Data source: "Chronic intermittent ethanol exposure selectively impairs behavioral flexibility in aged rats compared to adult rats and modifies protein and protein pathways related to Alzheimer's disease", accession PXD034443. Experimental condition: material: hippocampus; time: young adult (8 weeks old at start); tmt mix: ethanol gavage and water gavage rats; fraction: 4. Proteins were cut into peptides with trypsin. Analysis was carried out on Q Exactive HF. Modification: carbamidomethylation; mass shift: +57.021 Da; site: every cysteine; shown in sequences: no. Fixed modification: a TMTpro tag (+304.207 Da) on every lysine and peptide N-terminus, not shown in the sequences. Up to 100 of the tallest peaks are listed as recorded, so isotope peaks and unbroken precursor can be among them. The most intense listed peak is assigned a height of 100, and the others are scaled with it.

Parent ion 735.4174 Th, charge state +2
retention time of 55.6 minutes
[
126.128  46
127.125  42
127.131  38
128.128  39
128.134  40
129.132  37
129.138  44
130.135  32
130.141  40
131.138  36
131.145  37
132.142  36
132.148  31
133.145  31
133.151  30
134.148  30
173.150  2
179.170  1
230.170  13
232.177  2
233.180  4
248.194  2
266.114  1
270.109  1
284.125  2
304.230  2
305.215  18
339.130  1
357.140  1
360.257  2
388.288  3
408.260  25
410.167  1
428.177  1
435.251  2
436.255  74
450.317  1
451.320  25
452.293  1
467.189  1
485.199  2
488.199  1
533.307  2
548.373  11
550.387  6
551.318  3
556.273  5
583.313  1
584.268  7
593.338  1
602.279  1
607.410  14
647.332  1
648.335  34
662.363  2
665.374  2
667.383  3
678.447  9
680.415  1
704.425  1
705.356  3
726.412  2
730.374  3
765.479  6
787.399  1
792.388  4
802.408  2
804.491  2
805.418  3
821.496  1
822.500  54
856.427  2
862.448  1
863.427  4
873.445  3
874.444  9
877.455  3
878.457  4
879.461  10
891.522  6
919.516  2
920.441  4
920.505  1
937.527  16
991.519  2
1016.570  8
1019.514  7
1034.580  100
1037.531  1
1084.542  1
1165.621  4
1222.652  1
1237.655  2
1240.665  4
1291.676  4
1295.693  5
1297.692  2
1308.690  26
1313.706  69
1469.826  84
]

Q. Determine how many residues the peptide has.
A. Peptide length = 9 residues.

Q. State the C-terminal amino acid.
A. Lysine, symbol K.

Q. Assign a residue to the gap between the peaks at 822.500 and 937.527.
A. The interval measures 115.027 and matches asparagine (N) with deamidation, residue mass 115.027.

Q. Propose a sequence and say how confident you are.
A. MPN(deam)GSAGVK
Estimated probability: 99%

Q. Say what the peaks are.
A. tag reporter (126.128), tag reporter (127.125), tag reporter (127.131), tag reporter (128.128), tag reporter (128.134), tag reporter (129.132), tag reporter (129.138), tag reporter (130.135), tag reporter (130.141), tag reporter (131.138), tag reporter (131.145), tag reporter (132.142), tag reporter (132.148), tag reporter (133.145), tag reporter (133.151), tag reporter (134.148), int PN(deam)G (270.109), tag ion (305.215), int PN(deam)GS (357.140), a1 (408.260), int PN(deam)GSA (428.177), b1 (436.255), y1 (451.320), int PN(deam)GSAG (485.199), b2 (533.307), y2 (550.387), y3 (607.410), b3 (648.335), y4 (678.447), b4 (705.356), precursor-18(2+) (726.412), y5 (765.479), b5 (792.388), y6-18 (804.491), y6 (822.500), b6 (863.427), y7-18 (919.516), b7 (920.441), y7-17 (920.505), y7 (937.527), a8 (991.519), y8-18 (1016.570), b8 (1019.514), y8 (1034.580), precursor (1469.826)

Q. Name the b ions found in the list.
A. b1, b2, b3, b4, b5, b6, b7 and b8.

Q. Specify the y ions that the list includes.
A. y1, y2, y3, y4, y5, y6, y7 and y8.